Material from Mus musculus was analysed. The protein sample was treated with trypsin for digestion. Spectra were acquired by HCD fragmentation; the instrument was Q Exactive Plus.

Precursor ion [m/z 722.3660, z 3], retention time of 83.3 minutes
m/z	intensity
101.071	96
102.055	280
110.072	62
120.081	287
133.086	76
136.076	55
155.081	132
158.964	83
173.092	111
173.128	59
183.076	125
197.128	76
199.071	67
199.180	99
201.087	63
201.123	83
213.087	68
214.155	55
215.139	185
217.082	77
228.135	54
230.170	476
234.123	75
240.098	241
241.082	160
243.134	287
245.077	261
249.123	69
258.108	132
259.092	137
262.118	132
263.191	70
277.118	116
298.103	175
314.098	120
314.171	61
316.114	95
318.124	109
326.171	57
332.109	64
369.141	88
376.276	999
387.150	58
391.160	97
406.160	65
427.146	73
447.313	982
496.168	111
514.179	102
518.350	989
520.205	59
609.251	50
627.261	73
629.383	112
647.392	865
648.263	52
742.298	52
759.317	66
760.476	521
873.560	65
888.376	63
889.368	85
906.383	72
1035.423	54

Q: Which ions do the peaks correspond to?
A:
376.276: y1 +K[+229.1629]
447.313: y2 +A
518.350: y3 +A
647.392: y4 +E
760.476: y5 +L
873.560: y6 +I
201.087: b2 +EA
316.114: b3 +D
759.317: b7
906.383: b8 +F
1035.423: b9 +E
629.383: y4-H2O
183.076: b2-H2O
298.103: b3-H2O
427.146: b4-H2O
514.179: b5-H2O
627.261: b6-H2O
888.376: b8-H2O
102.055: a1
173.092: a2
173.128: internal SL-CO
199.071: internal ES-H2O
201.123: internal SL
215.139: internal LE-CO
217.082: internal ES
228.135: internal LN
234.123: internal NF-CO
240.098: internal EQ-H2O
241.082: internal EE-H2O
243.134: internal LE
245.077: internal DE
249.123: internal FE-CO
258.108: internal EQ
259.092: internal EE
262.118: internal NF
277.118: internal FE
314.098: internal DES-H2O
314.171: internal LEA
332.109: internal DES
369.141: internal EEQ-H2O
387.150: internal EEQ
391.160: internal NFE
406.160: internal FEE
520.205: internal NFEE
101.071: immonium Q
120.081: immonium F
230.170: intact tag

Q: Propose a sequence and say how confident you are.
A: EADESLNFEEQILEAAK[+229.1629]
Match confidence: almost certain

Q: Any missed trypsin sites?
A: No.